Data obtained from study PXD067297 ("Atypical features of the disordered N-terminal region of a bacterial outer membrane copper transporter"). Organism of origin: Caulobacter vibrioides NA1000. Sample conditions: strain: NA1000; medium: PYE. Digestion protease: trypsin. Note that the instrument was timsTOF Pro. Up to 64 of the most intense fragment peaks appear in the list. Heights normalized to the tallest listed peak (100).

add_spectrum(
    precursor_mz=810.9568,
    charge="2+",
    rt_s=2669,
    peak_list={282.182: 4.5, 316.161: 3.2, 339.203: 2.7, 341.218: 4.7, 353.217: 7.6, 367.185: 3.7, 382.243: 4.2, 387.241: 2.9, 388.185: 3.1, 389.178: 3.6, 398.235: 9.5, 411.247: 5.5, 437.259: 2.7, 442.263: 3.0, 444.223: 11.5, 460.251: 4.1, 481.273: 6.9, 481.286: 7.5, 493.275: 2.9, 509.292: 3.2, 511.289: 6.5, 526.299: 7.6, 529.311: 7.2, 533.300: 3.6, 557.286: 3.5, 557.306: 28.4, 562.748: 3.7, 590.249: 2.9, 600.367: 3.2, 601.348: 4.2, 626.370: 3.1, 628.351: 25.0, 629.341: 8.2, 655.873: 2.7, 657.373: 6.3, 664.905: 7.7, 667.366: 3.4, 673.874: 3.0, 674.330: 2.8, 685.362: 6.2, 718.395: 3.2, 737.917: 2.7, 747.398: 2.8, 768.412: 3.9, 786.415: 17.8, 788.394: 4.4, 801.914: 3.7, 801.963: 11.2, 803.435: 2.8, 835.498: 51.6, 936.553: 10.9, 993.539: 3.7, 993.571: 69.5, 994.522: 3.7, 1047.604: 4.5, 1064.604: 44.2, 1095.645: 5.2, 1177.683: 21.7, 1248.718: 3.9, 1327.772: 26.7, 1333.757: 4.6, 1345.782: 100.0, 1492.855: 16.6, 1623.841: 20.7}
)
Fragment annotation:
341.22: y3
398.24: y4
526.30: y5
835.50: y8
936.55: y9
993.57: y10
1064.60: y11
1177.68: y12
1248.72: y13
1345.78: y14
1492.86: y15
444.22: b5
557.31: b6
628.35: b7
685.36: b8
786.42: b9
1327.77: y14-H2O
737.92: y15-H2O 2+
667.37: b8-H2O
768.41: b9-H2O
529.31: a6
657.37: a8
801.96: p-H2O 2+
282.18: int. PAL
353.22: int. PALA
511.29: int. PALAGT
Possible identities:
1. GAFPALAGTPLVQGPPK (99%)
Modifications: none | Theoretical neutral mass: 1619.9035 Da | Share of listed intensity explained: 75% | Protein match: Cytochrome c oxidase polypeptide II (CCNA_01144, A0A0H3C5Q4) | Position in protein: 47-63